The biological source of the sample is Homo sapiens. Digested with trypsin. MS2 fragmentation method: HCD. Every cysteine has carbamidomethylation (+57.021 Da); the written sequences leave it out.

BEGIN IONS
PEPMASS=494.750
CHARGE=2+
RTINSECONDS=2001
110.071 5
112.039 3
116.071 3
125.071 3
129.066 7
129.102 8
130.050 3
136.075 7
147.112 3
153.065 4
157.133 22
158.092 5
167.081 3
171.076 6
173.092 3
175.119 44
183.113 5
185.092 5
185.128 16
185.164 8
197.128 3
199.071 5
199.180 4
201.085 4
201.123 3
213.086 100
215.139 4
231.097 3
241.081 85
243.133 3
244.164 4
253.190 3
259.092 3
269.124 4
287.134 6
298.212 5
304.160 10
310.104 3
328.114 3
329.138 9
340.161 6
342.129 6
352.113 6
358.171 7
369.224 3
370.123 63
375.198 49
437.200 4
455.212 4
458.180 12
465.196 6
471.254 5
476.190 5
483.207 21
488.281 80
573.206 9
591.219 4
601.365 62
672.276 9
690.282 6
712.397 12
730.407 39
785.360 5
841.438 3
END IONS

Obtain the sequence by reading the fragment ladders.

Neutral precursor mass: 987.485 Da, from m/z 494.750 at charge 2+.

The y series is read from the C-terminus and starts from water plus a proton (19.018):
y1 175.119: +156.101 = R
y2 304.160: +129.041 = E
y3 375.198: +71.038 = A
y4 488.281: +113.083 = L/I
y5 601.365: +113.084 = L/I
y6 730.407: +129.042 = E
Final y -> MH+: 258.09 = a gap consistent with E + E

b fragments, read from the N-terminus, starting with one proton (1.007):
b1 130.050: +129.043 = a gap consistent with E
b2 259.092: +129.042 = E

From these steps alone: (129.043 Da)EELLAER. Mass does not tell L from I, so L stands for either.

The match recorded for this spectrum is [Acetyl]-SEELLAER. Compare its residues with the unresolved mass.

The gap of 129.043 is [Acetyl]-S, calculated 129.043.
Peptide mass: 987.487 Da (calculated).

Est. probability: 0.98
Interpreted peaks: 175.119 y1, 304.160 y2, 375.198 y3, 488.281 y4, 601.365 y5, 730.407 y6, 130.050 b1, 259.092 b2, 158.092 y1-NH3, 287.134 y2-NH3, 358.171 y3-NH3, 471.254 y4-NH3, 712.397 y6-H2O, 841.438 y7-H2O, 241.081 b2-H2O, 370.123 b3-H2O, 483.207 b4-H2O, 231.097 a2, 157.133 int(LA-CO), 173.092 int(AE-CO), 185.128 int(LA), 201.085 int(AE), 215.139 int(EL-CO), 243.133 int(EL), 298.212 int(LLA)